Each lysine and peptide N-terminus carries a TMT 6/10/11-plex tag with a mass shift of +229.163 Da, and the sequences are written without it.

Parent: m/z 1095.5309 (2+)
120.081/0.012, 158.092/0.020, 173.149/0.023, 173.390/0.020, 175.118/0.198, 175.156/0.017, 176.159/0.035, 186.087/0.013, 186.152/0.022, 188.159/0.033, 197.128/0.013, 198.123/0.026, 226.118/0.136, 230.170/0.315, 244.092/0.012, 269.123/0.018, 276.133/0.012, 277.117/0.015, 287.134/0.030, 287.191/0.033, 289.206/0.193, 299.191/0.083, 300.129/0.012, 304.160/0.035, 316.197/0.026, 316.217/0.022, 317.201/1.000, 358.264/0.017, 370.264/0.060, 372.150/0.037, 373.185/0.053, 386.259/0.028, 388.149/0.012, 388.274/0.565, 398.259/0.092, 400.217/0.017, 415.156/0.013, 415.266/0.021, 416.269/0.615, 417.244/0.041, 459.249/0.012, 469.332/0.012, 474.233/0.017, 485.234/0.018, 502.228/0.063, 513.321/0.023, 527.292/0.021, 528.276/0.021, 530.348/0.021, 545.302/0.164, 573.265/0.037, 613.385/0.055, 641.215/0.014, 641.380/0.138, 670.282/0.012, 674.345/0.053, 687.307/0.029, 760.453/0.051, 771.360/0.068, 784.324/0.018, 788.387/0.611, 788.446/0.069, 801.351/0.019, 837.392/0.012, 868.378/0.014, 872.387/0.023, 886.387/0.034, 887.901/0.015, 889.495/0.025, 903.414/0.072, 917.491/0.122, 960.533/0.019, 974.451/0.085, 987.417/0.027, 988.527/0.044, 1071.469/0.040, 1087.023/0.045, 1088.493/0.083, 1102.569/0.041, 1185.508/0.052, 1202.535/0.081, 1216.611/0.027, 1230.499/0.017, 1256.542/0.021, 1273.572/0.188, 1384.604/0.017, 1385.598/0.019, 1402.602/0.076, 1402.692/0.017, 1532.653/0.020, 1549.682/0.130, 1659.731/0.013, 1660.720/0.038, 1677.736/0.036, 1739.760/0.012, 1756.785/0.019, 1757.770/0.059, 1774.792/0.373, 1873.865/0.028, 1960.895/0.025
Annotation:
* 175.118 = y1 +R
* 304.160 = y2 +E
* 417.244 = y3 +I
* 545.302 = y4 +Q
* 674.345 = y5 +E
* 788.387 = y6 +N
* 903.414 = y7 +D
* 974.451 = y8 +A
* 1088.493 = y9 +N
* 1202.535 = y10 +N
* 1273.572 = y11 +A
* 1402.602 = y12 +E
* 1549.682 = y13 +F
* 1677.736 = y14 +Q
* 1774.792 = y15 +P
* 887.901 = y15++
* 1873.865 = y16 +V
* 317.201 = b1 +S
* 416.269 = b2 +V
* 513.321 = b3 +P
* 641.380 = b4 +Q
* 788.446 = b5 +F
* 917.491 = b6 +E
* 988.527 = b7 +A
* 1102.569 = b8 +N
* 1216.611 = b9 +N
* 158.092 = y1-NH3
* 287.134 = y2-NH3
* 400.217 = y3-NH3
* 527.292 = y4-H2O
* 528.276 = y4-NH3
* 771.360 = y6-NH3
* 886.387 = y7-NH3
* 1071.469 = y9-NH3
* 1185.508 = y10-NH3
* 1256.542 = y11-NH3
* 1384.604 = y12-H2O
* 1385.598 = y12-NH3
* 1532.653 = y13-NH3
* 1659.731 = y14-H2O
* 1660.720 = y14-NH3
* 1757.770 = y15-NH3
* 398.259 = b2-H2O
* 1756.785 = b14-NH3
* 289.206 = a1
* 388.274 = a2
* 613.385 = a4
* 760.453 = a5
* 889.495 = a6
* 960.533 = a7
* 1087.023 = precursor-NH3++
* 186.087 = int AN
* 197.128 = int VP
* 198.123 = int PQ-CO
* 226.118 = int PQ
* 244.092 = int NE
* 276.133 = int QF
* 277.117 = int FE
* 300.129 = int ANN
* 372.150 = int NEQ
* 373.185 = int PQF
* 415.156 = int NNAD
* 485.234 = int NEQI
* 502.228 = int PQFE
* 573.265 = int PQFEA
* 687.307 = int PQFEAN
* 120.081 = immonium F
* 230.170 = tag ion
Candidate: SVPQFEANNADNEQIER
Conf.: 99%
Modifications: only the fixed ones
Molecular formula: C89[13C]4H145N26[15N]O34
Explained intensity: 90%
Bond coverage: 16 of 16
From protein: Short neuropeptide F (sNPF, Q9VIQ0)
Measured neutral mass: 2189.047 Da
Residues whose order the peaks leave open: none

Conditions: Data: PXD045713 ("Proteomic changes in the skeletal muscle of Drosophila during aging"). Species of origin: Drosophila melanogaster. Recorded for this sample: run type: fraction series; strain: w1118; material: thorax (skeletal muscle), male; mixed conditions: age 1 week and 8 weeks; fraction: 5. Proteins were digested with trypsin. MS2 spectra: HCD, acquired on Orbitrap Fusion.